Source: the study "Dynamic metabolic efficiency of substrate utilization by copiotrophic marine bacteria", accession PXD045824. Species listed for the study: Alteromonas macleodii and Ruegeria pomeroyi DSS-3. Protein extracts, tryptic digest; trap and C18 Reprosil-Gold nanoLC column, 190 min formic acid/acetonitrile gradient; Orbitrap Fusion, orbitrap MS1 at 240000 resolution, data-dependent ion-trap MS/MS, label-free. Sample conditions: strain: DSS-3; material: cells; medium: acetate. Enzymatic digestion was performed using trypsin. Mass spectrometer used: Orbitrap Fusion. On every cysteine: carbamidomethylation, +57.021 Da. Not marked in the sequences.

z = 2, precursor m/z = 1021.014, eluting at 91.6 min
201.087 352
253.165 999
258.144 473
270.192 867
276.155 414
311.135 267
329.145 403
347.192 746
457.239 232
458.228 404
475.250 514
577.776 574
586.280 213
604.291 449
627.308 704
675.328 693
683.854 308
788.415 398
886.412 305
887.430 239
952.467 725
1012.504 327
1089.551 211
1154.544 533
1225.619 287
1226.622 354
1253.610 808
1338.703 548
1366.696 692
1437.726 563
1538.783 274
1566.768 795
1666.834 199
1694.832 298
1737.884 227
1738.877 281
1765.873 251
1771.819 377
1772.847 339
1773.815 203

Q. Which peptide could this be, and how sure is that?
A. {"LRPPGQMGDMAVIAEQAEK": "99%"}

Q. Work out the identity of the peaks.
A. 201.087 (int AE), 253.165 (b2-17), 258.144 (y2-18), 270.192 (b2), 276.155 (y2), 311.135 (int AEQ-18), 329.145 (int AEQ), 347.192 (y3), 457.239 (y4-18), 458.228 (y4-17), 475.250 (y4), 577.776 (b11^2), 586.280 (y5-18), 604.291 (y5), 627.308 (b12^2), 675.328 (y6), 683.854 (b13^2), 788.415 (y7), 886.412 (y17^2), 952.467 (b9), 1012.504 (precursor-17^2), 1089.551 (y10), 1154.544 (b11), 1225.619 (a12), 1226.622 (a12 iso1), 1253.610 (b12), 1338.703 (a13), 1366.696 (b13), 1437.726 (b14), 1538.783 (a15), 1566.768 (b15), 1666.834 (a16), 1694.832 (b16), 1737.884 (a17), 1738.877 (a17 iso1), 1765.873 (b17), 1771.819 (y17)

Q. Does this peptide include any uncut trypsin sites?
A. It has none.